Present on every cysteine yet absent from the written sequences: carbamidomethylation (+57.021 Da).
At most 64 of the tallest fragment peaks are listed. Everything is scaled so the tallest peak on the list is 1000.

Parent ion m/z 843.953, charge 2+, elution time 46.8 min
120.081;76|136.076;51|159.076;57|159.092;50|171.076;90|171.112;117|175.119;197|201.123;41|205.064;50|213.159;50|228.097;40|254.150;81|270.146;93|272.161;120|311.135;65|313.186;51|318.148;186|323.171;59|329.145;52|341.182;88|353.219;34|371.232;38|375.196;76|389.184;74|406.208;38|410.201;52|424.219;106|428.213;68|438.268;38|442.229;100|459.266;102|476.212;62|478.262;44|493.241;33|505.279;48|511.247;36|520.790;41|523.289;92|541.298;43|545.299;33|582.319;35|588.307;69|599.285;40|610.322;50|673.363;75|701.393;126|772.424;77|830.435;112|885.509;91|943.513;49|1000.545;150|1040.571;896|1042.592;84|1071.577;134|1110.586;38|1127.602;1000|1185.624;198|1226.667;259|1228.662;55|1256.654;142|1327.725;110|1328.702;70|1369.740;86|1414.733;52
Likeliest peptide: IGM(ox)LANADIVQAVAER
Confidence: 90%
Modifications: oxidation on M3; Monoisotopic mass: 1685.8771 Da; Share of listed intensity explained: 27%; Cleavages seen: 12 of 15; Order not fixed by the main ion series: I1-G2, A12-V13, A14-E15
Peak assignments:
  175.119 y1+
  375.196 y3+
  545.299 y5+
  673.363 y6+
  772.424 y7+
  885.509 y8+
  1000.545 y9+
  1071.577 y10+
  1185.624 y11+
  1256.654 y12+
  1369.740 y13+
  171.112 b2+
  318.148 b3+
  254.150 b3-CH4SO+
  438.268 b5-CH4SO+
  599.285 b6-NH3+
  389.184 internal GM(ox)LA
Probably co-isolated: LGTSTVSPIELENAVR, 2+, precursor 843.46. Ions: b3+ 272.161, y4+ 459.266, y5+ 588.307, y6+ 701.393, y7+ 830.435, y8+ 943.513, y9+ 1040.571, y10+ 1127.602, y11+ 1226.667, y12+ 1327.725

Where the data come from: Proteolytic enzyme: trypsin. The peptide ions were fragmented by HCD; the mass spectrometer was Q Exactive.